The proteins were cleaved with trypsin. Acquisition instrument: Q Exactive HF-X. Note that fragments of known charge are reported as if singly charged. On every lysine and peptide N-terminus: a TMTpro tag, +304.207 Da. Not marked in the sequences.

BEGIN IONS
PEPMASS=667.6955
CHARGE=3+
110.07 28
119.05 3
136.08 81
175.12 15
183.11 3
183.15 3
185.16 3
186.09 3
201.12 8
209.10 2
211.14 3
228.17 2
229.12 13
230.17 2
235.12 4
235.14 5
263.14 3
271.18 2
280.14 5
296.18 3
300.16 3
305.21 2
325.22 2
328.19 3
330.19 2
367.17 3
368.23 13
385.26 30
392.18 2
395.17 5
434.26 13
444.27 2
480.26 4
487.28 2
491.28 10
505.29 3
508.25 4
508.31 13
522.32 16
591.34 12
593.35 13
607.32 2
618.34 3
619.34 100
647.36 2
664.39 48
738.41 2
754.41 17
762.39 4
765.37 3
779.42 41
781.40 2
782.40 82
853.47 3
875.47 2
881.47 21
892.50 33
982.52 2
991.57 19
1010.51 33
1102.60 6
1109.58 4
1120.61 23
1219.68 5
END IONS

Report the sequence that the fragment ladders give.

For precursor m/z 667.6955 and charge 3+: neutral mass 2000.065 Da.

Series: y; read from: C-terminus; start: water plus a proton (19.018):
y1 175.12: +156.10 = R
y3 385.26: +210.14 = a gap that may be L/I + P (this step gives no order)
y4 522.32: +137.06 = H
y5 593.35: +71.03 = A
y6 664.39: +71.04 = A
y7 779.42: +115.03 = D
y8 892.50: +113.08 = L/I
y9 991.57: +99.07 = V
y10 1120.61: +129.04 = E
y11 1219.68: +99.07 = V
Step from the last y ion to MH+: 781.39 = an unassigned stretch

b series, N-terminal residue first, counted from a proton (1.007):
b1 434.26: +433.25 = E with the terminal +304.21
b2 491.28: +57.02 = G
b3 619.34: +128.06 = Q
b4 782.40: +163.06 = Y
b5 881.47: +99.07 = V
b6 1010.51: +129.04 = E
b7 1109.58: +99.07 = V

Result: EGQYVEVLDAAH(210.14 Da)R, incomplete where a mass is shown. I and L are not distinguished.

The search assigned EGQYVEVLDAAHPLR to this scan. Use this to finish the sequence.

Gap 210.14 -> PL (210.137)
Total: 2000.065 Da calculated, 2000.065 Da from the precursor.

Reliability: 99%
Assignments: immonium H 110.07; immonium Y 136.08; y1 175.12; int. PL-CO 183.15; int. GQ 186.09; int. VE-CO 201.12; int. AH 209.10; int. PL 211.14; int. VE 229.12; int. HP 235.12; int. YV-CO 235.14; int. YV 263.14; y2-NH3 271.18; int. AAH 280.14; int. LDA 300.16; tag ion 305.21; int. VEV 328.19; y3-NH3 368.23; y3 385.26; int. YVE 392.18; int. DAAH 395.17; b1 434.26; y9-H2O(2+) 487.28; b2 491.28; y4-NH3 505.29; y4 522.32; a3 591.34; y5 593.35; b3 619.34; y6-NH3 647.36; y6 664.39; a4 754.41; y7-NH3 762.39; b4-NH3 765.37; y7 779.42; b4 782.40; a5 853.47; y8-NH3 875.47; b5 881.47; y8 892.50; a6 982.52; y9 991.57; b6 1010.51; y10-H2O 1102.60; b7 1109.58; y10 1120.61; y11 1219.68